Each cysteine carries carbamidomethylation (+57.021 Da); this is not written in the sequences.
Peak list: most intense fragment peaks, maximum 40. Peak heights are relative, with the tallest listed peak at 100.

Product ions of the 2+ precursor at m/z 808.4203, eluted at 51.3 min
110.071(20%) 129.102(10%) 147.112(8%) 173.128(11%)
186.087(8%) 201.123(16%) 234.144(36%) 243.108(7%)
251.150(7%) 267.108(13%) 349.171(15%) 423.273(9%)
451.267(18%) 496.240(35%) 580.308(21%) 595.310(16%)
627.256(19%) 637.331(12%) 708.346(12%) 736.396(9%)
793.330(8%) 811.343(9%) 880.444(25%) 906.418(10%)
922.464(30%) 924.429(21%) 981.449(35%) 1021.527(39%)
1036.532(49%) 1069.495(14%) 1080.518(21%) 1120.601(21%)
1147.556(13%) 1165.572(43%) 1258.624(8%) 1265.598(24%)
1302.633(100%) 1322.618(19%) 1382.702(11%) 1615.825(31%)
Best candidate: SLVHEAVGEVVFDSK (confident, 99%)
Elemental formula: C72H114N18O24; Error: +0.4 ppm; Explained intensity: 42%; Observed mass: 1614.826 Da; Stretches of unproven order: S1-L2, V3-A6, G8-E9
Peak labels: 110.071: imm H; 129.102: y1-H2O; 147.112: y1; 173.128: a2; 201.123: b2; 234.144: y2; 349.171: y3; 496.240: y4; 595.310: y5; 637.331: b6; 736.396: b7; 880.444: y8; 922.464: b9; 1021.527: b10; 1120.601: b11; 1382.702: b13; 1615.825: precursor

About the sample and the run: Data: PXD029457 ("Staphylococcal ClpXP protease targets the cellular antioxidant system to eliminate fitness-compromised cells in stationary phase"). The biological material was derived from Staphylococcus aureus. The protease here was trypsin. MS instrument: Orbitrap Fusion Lumos.